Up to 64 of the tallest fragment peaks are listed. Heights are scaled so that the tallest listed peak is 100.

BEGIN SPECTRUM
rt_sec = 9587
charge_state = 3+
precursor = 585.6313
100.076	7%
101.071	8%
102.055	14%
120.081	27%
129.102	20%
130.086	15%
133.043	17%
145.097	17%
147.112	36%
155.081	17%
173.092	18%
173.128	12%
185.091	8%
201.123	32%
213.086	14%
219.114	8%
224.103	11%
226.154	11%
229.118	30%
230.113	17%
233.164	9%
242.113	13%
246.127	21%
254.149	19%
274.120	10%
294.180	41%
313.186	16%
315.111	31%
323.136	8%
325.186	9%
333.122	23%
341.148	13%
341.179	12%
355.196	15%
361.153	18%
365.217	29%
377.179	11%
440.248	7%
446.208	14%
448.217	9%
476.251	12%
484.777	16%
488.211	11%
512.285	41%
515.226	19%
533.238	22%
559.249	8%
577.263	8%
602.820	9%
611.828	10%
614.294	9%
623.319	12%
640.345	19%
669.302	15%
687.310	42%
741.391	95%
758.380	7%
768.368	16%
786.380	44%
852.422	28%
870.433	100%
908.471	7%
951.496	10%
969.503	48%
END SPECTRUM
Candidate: ATC(cam)ISPGVVETQFAFK - 0.99
Chemical formula: C79H123N19O24S; Bonds covered: 13 of 15; Protein: Dehydrogenase/reductase SDR family member 11 (DHRS11, Q6UWP2); Order not fixed by the main ion series: A1-T2, P6-G7
Interpreted peaks: 101.07 imm Q; 102.06 imm E; 120.08 imm F; 129.10 y1-H2O; 130.09 y1-NH3; 133.04 imm C(cam); 145.10 a2; 147.11 y1; 155.08 b2-H2O; 173.09 b2; 173.13 internal IS-CO; 185.09 internal SP; 201.12 internal IS; 219.11 internal FA; 224.10 internal SPG-H2O; 229.12 internal VE; 230.11 internal TQ; 242.11 internal SPG; 246.13 internal C(cam)I-CO; 254.15 internal PGV; 274.12 internal C(cam)I; 294.18 y2; 315.11 b3-H2O; 333.12 b3; 341.18 internal SPGV; 355.20 internal ISPG; 361.15 internal C(cam)IS; 365.22 y3; 377.18 internal TQF; 446.21 b4; 448.22 internal TQFA; 476.25 y8-H2O^2; 512.29 y4; 515.23 b5-H2O; 533.24 b5; 602.82 y11-H2O^2; 611.83 y11^2; 623.32 y5-NH3; 640.35 y5; 669.30 b7-H2O; 687.31 b7; 741.39 y6; 758.38 a8; 768.37 b8-H2O; 786.38 b8; 852.42 y7-H2O; 870.43 y7; 951.50 y8-H2O; 969.50 y8

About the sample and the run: The sample analysed here came from Homo sapiens. enzyme=trypsin. Fragmentation type: HCD.